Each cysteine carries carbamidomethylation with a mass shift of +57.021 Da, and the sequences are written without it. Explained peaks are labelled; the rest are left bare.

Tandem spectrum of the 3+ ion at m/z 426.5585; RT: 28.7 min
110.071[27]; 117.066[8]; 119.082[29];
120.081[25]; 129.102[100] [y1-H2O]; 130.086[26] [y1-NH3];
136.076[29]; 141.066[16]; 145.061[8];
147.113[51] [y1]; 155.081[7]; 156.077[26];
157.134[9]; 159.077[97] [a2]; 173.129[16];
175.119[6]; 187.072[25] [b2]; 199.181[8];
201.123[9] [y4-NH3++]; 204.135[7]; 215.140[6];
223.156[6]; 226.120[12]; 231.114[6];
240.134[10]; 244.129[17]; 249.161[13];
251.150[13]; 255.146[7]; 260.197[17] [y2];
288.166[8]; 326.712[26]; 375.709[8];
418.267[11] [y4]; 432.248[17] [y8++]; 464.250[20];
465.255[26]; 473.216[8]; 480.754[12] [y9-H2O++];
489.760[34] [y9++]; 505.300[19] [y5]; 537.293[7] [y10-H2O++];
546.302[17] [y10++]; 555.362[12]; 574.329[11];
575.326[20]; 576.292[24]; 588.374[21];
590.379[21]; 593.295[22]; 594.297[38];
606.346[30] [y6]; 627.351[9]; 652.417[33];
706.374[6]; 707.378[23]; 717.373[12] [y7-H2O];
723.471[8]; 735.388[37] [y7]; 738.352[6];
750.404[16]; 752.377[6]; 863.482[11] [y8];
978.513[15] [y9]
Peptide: DAIDKETSGTLK
Certainty: very high
Modified residues: none; Formula: C53H92N14O22; Intensity explained: 45%; Bond coverage: 9 of 11; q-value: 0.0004; Organism: Danio rerio; Measured neutral mass: 1276.654 Da; Termini: one end was not made by the enzyme; Order taken from the database: D1-A2, G9-T10

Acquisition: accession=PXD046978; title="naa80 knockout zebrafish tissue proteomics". Source organism: Danio rerio. Sample conditions: material: gut; genotype: wild type. The proteins were cleaved with trypsin. Recorded with HCD fragmentation (instrument: Orbitrap Exploris 480).